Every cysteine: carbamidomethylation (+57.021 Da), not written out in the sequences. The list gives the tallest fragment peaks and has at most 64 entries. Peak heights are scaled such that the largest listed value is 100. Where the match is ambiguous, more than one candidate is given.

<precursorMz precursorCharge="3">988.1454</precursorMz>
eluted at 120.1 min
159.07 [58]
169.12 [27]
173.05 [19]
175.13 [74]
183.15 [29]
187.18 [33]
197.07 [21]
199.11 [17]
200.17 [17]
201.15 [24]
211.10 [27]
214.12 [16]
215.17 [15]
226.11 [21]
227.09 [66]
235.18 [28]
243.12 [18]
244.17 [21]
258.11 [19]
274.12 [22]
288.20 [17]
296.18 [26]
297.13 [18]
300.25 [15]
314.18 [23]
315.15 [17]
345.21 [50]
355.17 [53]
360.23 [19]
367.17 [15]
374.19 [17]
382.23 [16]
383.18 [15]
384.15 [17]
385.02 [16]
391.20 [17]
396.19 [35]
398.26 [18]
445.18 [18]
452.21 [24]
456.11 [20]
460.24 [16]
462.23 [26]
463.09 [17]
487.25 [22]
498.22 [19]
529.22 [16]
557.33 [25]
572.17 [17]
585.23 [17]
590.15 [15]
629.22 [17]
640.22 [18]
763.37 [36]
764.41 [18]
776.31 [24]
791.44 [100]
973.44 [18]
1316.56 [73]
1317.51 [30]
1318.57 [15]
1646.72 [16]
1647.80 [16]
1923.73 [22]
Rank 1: LTVSRPHPLWSEQDPEQWWQATDR
Confidence: good, 90%
Theoretical neutral mass: 2961.4158 Da | Mass error: -0.5 ppm | Share of listed intensity explained: 42% | Bonds covered: 10 of 23 | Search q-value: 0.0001 | Protein: Xylulose kinase (xylB, P09099) | Protein's organism: Escherichia coli | Measured neutral mass: 2961.414 Da | Order not shown by the fragments: L1-V3, P6-H7, P8-D14, P15-W18, T22-D23
Interpreted peaks: {"b(7)": 791.44, "y(1)": 175.13, "y(10)": 1316.56, "immonium W": 159.07, "b(7)^2": 396.19, "a(2)": 187.18, "y(10) iso1": 1317.51, "b(3)-H2O": 296.18, "y(4)": 462.23, "b(5)": 557.33, "b(4)^2": 201.15, "y(6)": 776.31, "b(3)": 314.18, "b(2)-H2O": 197.07, "y(4)-NH3 or b(8)^2": 445.18, "y(3)": 391.20, "y(5)-H2O": 572.17, "y(3)-NH3": 374.19, "b(14)": 1646.72, "b(14) iso1": 1647.80, "y(5)": 590.15}

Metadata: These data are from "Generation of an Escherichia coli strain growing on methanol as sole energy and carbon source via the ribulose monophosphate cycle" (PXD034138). Taxon: Escherichia coli. Conditions of this sample: material: cells. Enzymatic digestion was performed using trypsin. Instrument used: Orbitrap Fusion Lumos. Low-resolution MS/MS; allow 0.5 m/z on fragment masses.